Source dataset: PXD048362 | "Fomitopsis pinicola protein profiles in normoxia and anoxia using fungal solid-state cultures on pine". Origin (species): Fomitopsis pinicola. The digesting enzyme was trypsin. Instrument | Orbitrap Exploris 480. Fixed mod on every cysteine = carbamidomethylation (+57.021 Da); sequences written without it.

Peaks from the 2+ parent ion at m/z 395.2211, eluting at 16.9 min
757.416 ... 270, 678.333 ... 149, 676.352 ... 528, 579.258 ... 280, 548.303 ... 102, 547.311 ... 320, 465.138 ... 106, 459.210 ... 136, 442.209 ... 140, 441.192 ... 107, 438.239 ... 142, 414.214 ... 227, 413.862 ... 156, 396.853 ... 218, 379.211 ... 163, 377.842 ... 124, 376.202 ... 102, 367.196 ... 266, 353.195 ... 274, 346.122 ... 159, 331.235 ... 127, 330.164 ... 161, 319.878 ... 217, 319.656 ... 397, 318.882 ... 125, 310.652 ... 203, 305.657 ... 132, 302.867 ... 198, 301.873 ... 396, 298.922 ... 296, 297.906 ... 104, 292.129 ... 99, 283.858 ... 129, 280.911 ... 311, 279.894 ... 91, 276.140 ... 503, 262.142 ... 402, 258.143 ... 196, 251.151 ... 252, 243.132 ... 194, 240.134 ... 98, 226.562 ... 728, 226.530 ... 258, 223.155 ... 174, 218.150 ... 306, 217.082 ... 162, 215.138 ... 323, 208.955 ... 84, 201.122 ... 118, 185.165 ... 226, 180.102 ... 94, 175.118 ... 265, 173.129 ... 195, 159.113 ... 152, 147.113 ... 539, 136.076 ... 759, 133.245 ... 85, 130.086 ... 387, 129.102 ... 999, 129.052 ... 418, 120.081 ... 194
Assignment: IESELAK
Estimated probability: 95%
Mods: none; Chemical formula: C34H60N8O13; Mass error: -0.4 ppm; Intensity explained: 29%; Bonds covered: 6 of 6; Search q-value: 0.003
Peak labels: y1-H2O (129.102), y1-NH3 (130.086), y1 (147.113), y2-NH3 (201.122), a2 (215.138), y2 (218.150), b2 (243.132), b3 (330.164), y3 (331.235), internal-ESE (346.122), b4-H2O (441.192), b4 (459.210), y5 (547.311), y6 (676.352)